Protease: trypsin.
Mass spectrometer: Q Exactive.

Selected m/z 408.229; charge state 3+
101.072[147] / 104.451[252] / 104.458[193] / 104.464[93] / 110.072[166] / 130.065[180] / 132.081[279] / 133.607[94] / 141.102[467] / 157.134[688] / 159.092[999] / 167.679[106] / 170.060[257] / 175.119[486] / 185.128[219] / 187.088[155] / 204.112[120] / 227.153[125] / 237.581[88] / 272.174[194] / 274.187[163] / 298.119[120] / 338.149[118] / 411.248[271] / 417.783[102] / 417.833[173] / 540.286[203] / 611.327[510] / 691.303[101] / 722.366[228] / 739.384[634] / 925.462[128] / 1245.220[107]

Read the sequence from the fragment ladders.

The precursor at m/z 408.229, charge 3+, has a neutral mass of 1221.665 Da.

y ions in order from the C-terminus, measured from water plus a proton (19.018):
y1 175.119: +156.101 = R
y2 274.187: +99.068 = V
y3 411.248: +137.061 = H
y4 540.286: +129.038 = E
y5 611.327: +71.041 = A
y6 739.384: +128.057 = Q
y7 925.462: +186.078 = W
Step from the last y ion to MH+: 297.21 = a gap of unknown composition

Partial sequence: <297.21>WQAEHVR.

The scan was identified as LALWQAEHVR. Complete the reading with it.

297.21 Da is LAL, whose residues add up to 297.205.
Calculated mass 1221.662 Da; observed 1221.665 Da.

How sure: confident
Interpreted peaks: 101.072 -> Q immonium | 110.072 -> H immonium | 157.134 -> a2 | 159.092 -> W immonium | 175.119 -> y1 | 185.128 -> b2 | 274.187 -> y2 | 411.248 -> y3 | 540.286 -> y4 | 611.327 -> y5 | 722.366 -> y6-17 | 739.384 -> y6 | 925.462 -> y7